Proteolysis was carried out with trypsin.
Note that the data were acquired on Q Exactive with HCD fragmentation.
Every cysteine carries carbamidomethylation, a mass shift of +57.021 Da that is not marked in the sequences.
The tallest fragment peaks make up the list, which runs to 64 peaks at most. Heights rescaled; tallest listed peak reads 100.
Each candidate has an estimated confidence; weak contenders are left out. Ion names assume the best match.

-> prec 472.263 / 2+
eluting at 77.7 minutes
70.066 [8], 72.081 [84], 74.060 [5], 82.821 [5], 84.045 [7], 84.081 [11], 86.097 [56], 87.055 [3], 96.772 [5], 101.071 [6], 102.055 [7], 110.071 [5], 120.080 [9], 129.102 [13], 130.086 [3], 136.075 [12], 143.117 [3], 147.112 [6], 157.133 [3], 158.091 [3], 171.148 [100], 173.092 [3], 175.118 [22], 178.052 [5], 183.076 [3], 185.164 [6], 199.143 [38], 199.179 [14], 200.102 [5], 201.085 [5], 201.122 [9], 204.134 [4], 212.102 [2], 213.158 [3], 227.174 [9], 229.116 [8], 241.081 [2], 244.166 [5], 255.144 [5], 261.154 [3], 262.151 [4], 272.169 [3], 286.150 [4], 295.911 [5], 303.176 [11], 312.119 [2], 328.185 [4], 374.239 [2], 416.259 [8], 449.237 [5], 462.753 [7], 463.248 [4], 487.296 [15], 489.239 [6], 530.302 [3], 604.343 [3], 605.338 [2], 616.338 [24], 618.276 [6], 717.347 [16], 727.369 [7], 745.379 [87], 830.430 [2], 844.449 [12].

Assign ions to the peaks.
171.148,a2+
745.379,y6+
72.081,immonium V
86.097,immonium L/I
199.143,b2+
616.338,y5+
175.118,y1+
487.296,y4+
844.449,y7+
303.176,y2+
201.122,int(VE-CO)
416.259,y3+
229.116,int(VE)
727.369,y6-H2O+
102.055,immonium E
84.045,immonium E-H2O
101.071,immonium Q
201.085,int(EA)
286.150,y2-NH3+
328.185,b3+
158.091,y1-NH3+
173.092,int(EA-CO)
183.076,int(EA-H2O)

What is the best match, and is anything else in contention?
VVEEALQR [confident, 99%]

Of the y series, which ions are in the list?
y1, y2, y3, y4, y5, y6 and y7.